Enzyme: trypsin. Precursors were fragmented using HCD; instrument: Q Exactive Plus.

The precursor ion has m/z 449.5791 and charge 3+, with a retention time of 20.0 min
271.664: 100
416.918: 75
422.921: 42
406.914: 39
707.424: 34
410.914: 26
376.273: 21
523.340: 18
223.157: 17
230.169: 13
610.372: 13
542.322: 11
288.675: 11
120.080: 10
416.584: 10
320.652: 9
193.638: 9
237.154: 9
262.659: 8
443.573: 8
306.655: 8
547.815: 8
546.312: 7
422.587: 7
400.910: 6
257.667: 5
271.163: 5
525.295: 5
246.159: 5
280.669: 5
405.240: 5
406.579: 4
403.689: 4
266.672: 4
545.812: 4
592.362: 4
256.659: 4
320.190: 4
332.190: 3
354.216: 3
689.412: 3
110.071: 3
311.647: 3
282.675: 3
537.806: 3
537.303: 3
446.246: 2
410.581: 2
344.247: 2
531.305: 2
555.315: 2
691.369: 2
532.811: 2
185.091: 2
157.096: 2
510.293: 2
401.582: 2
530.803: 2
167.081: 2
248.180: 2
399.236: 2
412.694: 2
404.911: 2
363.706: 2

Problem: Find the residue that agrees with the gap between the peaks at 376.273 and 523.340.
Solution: The residue matching the gap of 147.067 is phenylalanine (F), residue mass 147.068.

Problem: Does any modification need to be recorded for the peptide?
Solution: Yes, the peptide carries a TMT 6/10/11-plex tag on the N-terminus, phosphorylation on S3 and a TMT 6/10/11-plex tag on K7.

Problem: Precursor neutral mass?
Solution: In daltons, 1345.715, from (m/z − 1.00728) × 3.

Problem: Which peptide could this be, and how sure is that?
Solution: (tmt)-RSS(ph)PSFK(tmt)
Confidence: 95%
Lower-ranked matches: none in contention

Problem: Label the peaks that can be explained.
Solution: 376.273 (y1) | 523.340 (y2) | 610.372 (y3) | 707.424 (y4) | 354.216 (y4(2+)) | 193.638 (b1(2+)) | 237.154 (b2(2+)) | 320.652 (b3(2+)) | 412.694 (b5(2+)) | 592.362 (y3-H2O) | 689.412 (y4-H2O) | 542.322 (b3-H3PO4) | 271.664 (b3-H3PO4(2+)) | 311.647 (b3-H2O(2+)) | 320.190 (b4-H3PO4(2+)) | 363.706 (b5-H3PO4(2+)) | 403.689 (b5-H2O(2+)) | 416.918 (p-H3PO4(3+)) | 443.573 (p-H2O(3+)) | 157.096 (int. PS-CO) | 167.081 (int. PS-H2O) | 185.091 (int. PS) | 120.080 (imm F) | 230.169 (whole tag)

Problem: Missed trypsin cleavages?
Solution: Yes, 1; the enzyme did not cut after R1.

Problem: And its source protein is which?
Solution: Cyclin-dependent kinase 13 (cdk13, E7F092), residues 223 to 229.

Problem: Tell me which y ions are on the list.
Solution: y1, y2, y3 and y4.